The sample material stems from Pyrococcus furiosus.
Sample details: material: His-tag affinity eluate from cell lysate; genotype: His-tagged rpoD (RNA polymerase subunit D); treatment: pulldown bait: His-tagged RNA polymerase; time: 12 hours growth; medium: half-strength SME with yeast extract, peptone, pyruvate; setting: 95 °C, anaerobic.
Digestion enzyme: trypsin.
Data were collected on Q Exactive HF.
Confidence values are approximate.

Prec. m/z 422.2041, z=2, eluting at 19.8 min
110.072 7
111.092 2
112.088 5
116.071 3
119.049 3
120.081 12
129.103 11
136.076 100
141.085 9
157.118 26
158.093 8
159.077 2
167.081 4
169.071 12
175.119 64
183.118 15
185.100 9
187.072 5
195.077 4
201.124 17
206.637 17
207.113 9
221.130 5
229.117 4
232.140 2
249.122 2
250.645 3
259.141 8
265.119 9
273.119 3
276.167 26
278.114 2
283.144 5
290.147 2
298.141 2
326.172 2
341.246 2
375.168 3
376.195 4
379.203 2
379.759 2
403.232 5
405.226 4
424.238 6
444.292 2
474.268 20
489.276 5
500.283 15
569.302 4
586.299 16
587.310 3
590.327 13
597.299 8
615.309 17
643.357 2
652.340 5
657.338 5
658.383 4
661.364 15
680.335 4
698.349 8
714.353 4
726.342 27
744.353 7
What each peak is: 136.076 (immonium Y), 175.119 (y(1)), 276.167 (y(2)), 586.299 (y(4)), 120.081 (immonium F), 259.141 (y(2)-NH3), 158.093 (y(1)-NH3), 187.072 (b(2)), 112.088 (immonium R-NH3), 221.130 (int(FT-CO)), 657.338 (y(5)), 714.353 (y(6)), 405.226 (y(3)-H2O), 159.077 (a(2)), 249.122 (int(FT))
Best candidate: EGAYFTR
Assignment confidence: 98%
Next best: nothing close
Mods: none
Calculated mass: 842.3923 Da
Precursor mass error: +1.6 ppm
Intensity explained: 42%
Bond coverage: 5 of 6
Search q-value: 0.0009
Order not shown by the fragments: Y4-F5